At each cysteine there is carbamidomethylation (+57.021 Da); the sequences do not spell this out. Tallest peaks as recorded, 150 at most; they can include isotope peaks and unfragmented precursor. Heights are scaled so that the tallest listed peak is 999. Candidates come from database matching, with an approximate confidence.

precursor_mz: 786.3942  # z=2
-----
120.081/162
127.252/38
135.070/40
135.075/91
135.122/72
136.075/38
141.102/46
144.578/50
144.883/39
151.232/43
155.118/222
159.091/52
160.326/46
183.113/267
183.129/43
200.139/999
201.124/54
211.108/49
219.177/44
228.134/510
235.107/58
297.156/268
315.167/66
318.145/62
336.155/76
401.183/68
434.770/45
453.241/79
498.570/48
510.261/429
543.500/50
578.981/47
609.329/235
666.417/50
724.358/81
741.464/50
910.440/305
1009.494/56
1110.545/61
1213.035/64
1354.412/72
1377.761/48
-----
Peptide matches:
#1 NISFTVWDVGGQDK[+6.0201] (prob. 99%)
Error: +1.0 ppm
Intensity explained: 77%
Bond coverage: 9 of 13
Neutral mass: 1570.774 Da
Annotated peaks:
- 120.08: imm. F
- 135.12: y_1-H2O
- 159.09: imm. W
- 183.11: IS-H2O internal
- 200.14: a_2
- 201.12: IS internal
- 211.11: b_2-NH3
- 228.13: b_2
- 235.11: SF internal
- 297.16: b_3-H2O
- 315.17: b_3
- 318.15: SFT-H2O internal
- 336.16: SFT internal
- 401.18: VWD internal
- 453.24: y_4
- 510.26: y_5
- 609.33: y_6
- 724.36: y_7
- 910.44: y_8
- 1009.49: y_9
- 1110.55: y_10

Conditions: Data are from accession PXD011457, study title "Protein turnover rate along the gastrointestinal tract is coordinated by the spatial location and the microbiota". Derived from Mus musculus. Digestion of the proteins employed trypsin. Precursors were fragmented using HCD.